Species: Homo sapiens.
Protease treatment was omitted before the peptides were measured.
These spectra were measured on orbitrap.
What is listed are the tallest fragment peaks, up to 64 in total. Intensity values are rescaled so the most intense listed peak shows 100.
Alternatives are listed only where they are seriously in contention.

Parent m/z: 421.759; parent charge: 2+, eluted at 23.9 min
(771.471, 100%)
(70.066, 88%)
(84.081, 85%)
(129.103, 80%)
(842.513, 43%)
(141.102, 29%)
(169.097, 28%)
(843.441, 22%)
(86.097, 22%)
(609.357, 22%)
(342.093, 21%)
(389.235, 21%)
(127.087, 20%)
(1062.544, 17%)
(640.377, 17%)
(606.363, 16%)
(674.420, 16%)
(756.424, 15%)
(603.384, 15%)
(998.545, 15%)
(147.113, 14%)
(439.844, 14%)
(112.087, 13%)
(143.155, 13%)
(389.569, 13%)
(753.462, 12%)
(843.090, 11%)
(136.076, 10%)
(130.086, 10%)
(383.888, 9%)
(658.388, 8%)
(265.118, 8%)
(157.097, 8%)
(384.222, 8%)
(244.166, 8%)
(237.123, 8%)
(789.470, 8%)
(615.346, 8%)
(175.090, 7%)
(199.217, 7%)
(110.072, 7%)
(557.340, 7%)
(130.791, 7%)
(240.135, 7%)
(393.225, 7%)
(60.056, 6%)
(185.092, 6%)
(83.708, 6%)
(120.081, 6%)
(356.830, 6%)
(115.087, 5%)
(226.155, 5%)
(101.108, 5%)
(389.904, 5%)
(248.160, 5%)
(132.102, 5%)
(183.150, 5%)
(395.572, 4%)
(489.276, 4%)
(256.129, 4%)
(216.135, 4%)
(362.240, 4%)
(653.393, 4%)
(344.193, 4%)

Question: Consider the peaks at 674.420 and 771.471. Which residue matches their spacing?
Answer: With a residue mass of 97.053, proline (P) matches the gap of 97.051.

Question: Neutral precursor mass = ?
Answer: Applying (m/z − 1.00728) × 2 yields 841.503 Da.

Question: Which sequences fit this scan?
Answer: APASGKAKL (95%)

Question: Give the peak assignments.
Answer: 771.471 is y8, 70.066 is P immonium, 84.081 is K-NH3 immonium, 842.513 is prec, 141.102 is a2, 169.097 is b2, 86.097 is L/I immonium, 674.420 is y7, 603.384 is y6, 753.462 is y8-H2O, 240.135 is b3, 101.108 is K immonium, 132.102 is y1, 256.129 is int(PAS), 344.193 is int(ASGK)

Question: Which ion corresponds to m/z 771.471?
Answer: The ion y8 accounts for m/z 771.471: the last 8 residues (PASGKAKL), charge 1+.

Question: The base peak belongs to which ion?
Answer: Peak at m/z 771.471, assigned y8: the last 8 residues (PASGKAKL), charge 1+.

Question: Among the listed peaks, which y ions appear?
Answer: y1, y6, y7 and y8.

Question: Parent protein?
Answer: Tricarboxylate transport protein, mitochondrial (SLC25A1, P53007), residues 14 to 22.